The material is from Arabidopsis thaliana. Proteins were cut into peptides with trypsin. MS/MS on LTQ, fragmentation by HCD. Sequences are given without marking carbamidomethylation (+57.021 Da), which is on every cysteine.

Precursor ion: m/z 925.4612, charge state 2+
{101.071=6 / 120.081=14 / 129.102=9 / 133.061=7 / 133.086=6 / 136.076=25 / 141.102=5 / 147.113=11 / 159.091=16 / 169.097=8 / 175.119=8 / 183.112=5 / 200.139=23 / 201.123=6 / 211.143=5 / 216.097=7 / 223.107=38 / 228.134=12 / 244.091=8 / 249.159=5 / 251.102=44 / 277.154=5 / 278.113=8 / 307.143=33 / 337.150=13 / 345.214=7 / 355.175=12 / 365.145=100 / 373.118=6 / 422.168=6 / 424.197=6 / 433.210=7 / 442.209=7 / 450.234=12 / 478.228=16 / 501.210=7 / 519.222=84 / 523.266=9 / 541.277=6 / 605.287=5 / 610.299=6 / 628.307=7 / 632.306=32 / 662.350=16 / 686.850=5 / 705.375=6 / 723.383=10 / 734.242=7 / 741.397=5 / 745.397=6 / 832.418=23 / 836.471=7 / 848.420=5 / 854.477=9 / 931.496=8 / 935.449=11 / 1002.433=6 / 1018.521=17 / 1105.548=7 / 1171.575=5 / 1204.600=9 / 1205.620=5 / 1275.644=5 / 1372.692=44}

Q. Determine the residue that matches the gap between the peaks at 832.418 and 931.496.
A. The gap amounts to 99.078; the matching residue is valine (V) at residue mass 99.068.

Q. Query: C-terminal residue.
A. Lysine, i.e. K.

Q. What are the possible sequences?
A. {"SYNLPAWSVSILPDCK": "very high"}

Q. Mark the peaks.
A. 129.10 y1-H2O, 136.08 Imm-Y, 141.10 int(PA-CO), 147.11 y1, 159.09 Imm-W, 169.10 int(PA), 183.11 int(SI-H2O), 200.14 int(NL-CO), 201.12 int(SI), 211.14 int(LP), 223.11 a2, 228.13 int(NL), 251.10 b2, 278.11 int(YN), 307.14 y2, 337.15 a3, 355.18 int(PAW), 365.15 b3, 373.12 int(PDC), 422.17 y3, 442.21 int(PAWS), 450.23 a4, 478.23 b4, 501.21 y4-H2O, 519.22 y4, 541.28 int(PAWSV), 628.31 b6-H2O, 632.31 y5, 686.85 y12++, 745.40 y6, 832.42 y7, 931.50 y8, 1018.52 y9, 1204.60 y10, 1275.64 y11, 1372.69 y12

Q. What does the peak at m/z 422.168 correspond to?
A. m/z 422.168 corresponds to y3, i.e. the last 3 residues (DCK), charge 1+.